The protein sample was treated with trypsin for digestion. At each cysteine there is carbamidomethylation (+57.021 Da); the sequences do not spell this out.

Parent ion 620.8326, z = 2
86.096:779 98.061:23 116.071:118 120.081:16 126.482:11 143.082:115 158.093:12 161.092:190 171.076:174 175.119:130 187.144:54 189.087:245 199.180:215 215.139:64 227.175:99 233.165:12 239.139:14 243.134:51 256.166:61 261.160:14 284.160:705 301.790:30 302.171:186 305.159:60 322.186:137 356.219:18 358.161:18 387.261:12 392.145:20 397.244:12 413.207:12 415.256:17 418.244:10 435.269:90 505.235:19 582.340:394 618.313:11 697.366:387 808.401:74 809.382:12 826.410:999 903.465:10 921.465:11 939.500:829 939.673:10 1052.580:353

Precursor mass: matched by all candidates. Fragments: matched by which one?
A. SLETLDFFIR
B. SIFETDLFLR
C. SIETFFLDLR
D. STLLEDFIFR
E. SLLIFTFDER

Answer D: STLLEDFIFR. In terms of matched b and y ions, the counts are 4 for A, 2 for B, 1 for C, 11 for D and 1 for E.

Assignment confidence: confident
Assigned peaks: y1 = 175.119, y2 = 322.186, y3 = 435.269, y4 = 582.340, y5 = 697.366, y6 = 826.410, y7 = 939.500, y8 = 1052.580, b2 = 189.087, b3 = 302.171, b4 = 415.256, y1-NH3 = 158.093, y2-NH3 = 305.159, y3-NH3 = 418.244, y6-H2O = 808.401, y6-NH3 = 809.382, b2-H2O = 171.076, b3-H2O = 284.160, b4-H2O = 397.244, a2 = 161.092, a4 = 387.261, TL-CO internal = 187.144, LL-CO internal = 199.180, TL internal = 215.139, LL internal = 227.175, FI-CO internal = 233.165, LE internal = 243.134, FI internal = 261.160, LLE internal = 356.219, LED internal = 358.161, EDF internal = 392.145, imm. L/I = 86.096, imm. F = 120.081